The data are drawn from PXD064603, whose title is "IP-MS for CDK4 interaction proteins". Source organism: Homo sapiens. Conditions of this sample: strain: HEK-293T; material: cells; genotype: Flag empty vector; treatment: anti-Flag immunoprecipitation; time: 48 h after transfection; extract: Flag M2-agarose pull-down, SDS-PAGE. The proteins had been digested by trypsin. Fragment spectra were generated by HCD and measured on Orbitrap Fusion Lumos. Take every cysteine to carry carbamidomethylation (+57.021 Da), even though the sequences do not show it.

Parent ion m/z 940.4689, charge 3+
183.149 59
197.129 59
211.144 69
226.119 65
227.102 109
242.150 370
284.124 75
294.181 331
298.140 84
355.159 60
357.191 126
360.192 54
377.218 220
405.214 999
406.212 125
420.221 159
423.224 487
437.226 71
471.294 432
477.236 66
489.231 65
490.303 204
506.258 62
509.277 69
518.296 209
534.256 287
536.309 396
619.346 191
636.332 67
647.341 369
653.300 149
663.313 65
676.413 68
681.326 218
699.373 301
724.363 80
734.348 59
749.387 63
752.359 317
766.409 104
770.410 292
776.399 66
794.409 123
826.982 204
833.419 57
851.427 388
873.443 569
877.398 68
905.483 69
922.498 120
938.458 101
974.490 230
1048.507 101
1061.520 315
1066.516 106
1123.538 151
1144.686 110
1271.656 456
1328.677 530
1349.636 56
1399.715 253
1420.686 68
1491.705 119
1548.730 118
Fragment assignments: y8 at 873.443 | y13 at 1328.677 | y12 at 1271.656 | b8 at 851.427 | b7 at 752.359 | y10 at 1061.520 | y14 at 1399.715 | y9 at 974.490 | y4 at 420.221 | b11 at 1123.538 | b15 at 1491.705 | b16 at 1548.730 | b10 at 1066.516 | b9 at 938.458 | b10-H2O at 1048.507 | internal PEA at 298.140 | a7 at 724.363 | internal GPE at 284.124 | y8++ at 437.226 | b14 at 1420.686 | y12++ at 636.332 | y7 at 776.399 | internal AGP at 226.119 | internal PQE at 355.159 | b7-H2O at 734.348 | b8-H2O at 833.419 | b13 at 1349.636
Peptide matches:
1) HTVEDAVVSQGPEAAGPLSTPQEVSASR, 99%
Mods: none | Calculated mass: 2818.3733 Da | Precursor mass error: +4.1 ppm | Matched intensity: 39% | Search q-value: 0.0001 | Taxon: Homo sapiens | Order not shown by the fragments: H1-V7, P12-E13, P17-L18, Q22-V24, S25-R28